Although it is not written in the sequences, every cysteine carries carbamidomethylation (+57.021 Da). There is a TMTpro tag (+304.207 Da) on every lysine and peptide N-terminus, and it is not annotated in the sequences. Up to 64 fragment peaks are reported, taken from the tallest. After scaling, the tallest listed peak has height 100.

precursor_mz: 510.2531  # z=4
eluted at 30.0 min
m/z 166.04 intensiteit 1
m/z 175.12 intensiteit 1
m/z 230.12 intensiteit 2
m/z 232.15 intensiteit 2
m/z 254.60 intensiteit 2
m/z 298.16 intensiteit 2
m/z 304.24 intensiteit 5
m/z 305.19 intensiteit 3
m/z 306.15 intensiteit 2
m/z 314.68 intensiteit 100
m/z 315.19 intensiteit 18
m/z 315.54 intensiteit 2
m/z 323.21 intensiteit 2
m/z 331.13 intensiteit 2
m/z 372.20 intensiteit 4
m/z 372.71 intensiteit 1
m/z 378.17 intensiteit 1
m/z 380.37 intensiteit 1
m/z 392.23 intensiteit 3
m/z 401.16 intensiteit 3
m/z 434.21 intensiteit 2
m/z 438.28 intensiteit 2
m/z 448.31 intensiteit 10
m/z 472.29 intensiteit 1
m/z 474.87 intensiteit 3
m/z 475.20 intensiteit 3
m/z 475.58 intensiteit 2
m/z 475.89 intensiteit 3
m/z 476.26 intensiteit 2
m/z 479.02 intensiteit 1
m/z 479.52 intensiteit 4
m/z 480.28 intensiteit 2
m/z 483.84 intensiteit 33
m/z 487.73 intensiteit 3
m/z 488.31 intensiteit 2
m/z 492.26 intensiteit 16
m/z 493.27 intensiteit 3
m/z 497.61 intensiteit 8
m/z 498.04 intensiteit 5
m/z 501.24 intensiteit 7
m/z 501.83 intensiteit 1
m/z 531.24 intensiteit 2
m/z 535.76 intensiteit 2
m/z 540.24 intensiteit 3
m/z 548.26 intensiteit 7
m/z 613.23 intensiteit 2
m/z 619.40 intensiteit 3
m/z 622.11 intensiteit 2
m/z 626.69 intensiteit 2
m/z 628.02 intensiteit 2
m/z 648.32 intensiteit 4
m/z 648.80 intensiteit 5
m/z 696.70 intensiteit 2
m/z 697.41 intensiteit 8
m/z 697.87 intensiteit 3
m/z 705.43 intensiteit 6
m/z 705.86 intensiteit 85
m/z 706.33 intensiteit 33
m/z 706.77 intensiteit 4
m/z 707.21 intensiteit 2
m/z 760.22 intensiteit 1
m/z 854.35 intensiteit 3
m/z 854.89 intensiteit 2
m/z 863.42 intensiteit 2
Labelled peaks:
| m/z | ion |
|---|---|
| 613.23 | y10 2+ |
| 548.26 | b2 |
| 540.24 | b7 2+ |
| 648.32 | b9 2+ |
| 705.86 | b10 2+ |
| 314.68 | y5 2+ or y8-H2O 3+ |
Assignment: ENPPAHESEDPAERR 99%
Modified residues: only the fixed ones
Molecular formula: C78[13C]7H133N25[15N]2O31
Mass error: -0.2 ppm
Intensity explained: 44%
Bonds covered: 5 of 14
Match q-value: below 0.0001
Organism: Streptomyces formicae
Order not shown by the fragments: E1-N2, P3-A5, H6-E7, S8-E9, P11-R15

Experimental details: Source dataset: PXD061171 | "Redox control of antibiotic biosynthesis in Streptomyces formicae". Sample origin: Streptomyces formicae. Sample conditions: material: whole-cell biomass; medium: SFM agar; time: 5 days growth. The digestion used trypsin. Peptides were fragmented with CID and the spectra were recorded on Orbitrap Eclipse. Low-resolution MS/MS; allow 0.5 m/z on fragment masses.